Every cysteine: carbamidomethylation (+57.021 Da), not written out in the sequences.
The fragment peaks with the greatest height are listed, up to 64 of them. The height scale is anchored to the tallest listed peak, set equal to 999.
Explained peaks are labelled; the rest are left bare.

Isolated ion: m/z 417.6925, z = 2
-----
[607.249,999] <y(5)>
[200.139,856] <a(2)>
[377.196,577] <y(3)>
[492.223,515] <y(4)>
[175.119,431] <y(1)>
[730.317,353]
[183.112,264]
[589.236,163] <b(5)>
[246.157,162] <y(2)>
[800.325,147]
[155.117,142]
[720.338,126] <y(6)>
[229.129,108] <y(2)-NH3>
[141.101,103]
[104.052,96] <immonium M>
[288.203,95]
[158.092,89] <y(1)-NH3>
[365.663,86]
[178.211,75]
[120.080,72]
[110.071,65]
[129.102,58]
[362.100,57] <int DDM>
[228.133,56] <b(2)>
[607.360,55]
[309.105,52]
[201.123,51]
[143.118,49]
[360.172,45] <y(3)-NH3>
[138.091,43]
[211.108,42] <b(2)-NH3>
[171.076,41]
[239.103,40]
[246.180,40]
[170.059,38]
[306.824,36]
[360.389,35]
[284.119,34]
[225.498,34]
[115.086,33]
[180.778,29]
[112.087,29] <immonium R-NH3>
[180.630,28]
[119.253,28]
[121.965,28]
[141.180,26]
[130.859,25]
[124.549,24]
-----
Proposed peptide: NLDDMAR [confident, 99%]
Modifications: none
Monoisotopic mass: 833.3702 Da
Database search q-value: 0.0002
Residues whose order the peaks leave open: none

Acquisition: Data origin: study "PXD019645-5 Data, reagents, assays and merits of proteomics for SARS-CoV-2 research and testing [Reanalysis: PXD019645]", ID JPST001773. Protease used: trypsin. The instrument used was Orbitrap Fusion Lumos.